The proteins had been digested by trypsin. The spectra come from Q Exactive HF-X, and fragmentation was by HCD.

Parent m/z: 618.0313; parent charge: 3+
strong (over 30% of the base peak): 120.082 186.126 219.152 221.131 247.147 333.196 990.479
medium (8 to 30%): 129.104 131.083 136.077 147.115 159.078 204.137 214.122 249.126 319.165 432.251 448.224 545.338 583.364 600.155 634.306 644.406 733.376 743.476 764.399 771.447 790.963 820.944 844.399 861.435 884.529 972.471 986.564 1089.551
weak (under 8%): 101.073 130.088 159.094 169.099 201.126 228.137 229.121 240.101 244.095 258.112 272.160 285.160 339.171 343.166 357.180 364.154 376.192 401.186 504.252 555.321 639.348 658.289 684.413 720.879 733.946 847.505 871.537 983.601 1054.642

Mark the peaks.
y1	147.115
y5	583.364
y6	684.413
y7	771.447
y8	884.529
y9	983.601
y10	1054.642
y14++	733.946
y15++	790.963
y16++	847.505
b2	159.078
b3	272.160
y1-H2O	129.104
y1-NH3	130.088
a2	131.083

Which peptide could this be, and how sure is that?
- SALNGLELAVLSTPPNKK (almost certain, 99%)
Probable second peptide in the scan: FVEQVWDWK [z=2] - b2 247.147, y2 333.196, b3 376.192, y3 448.224, b4 504.252, y4 634.306, y5 733.376, y6 861.435, y7 990.479, y8 1089.551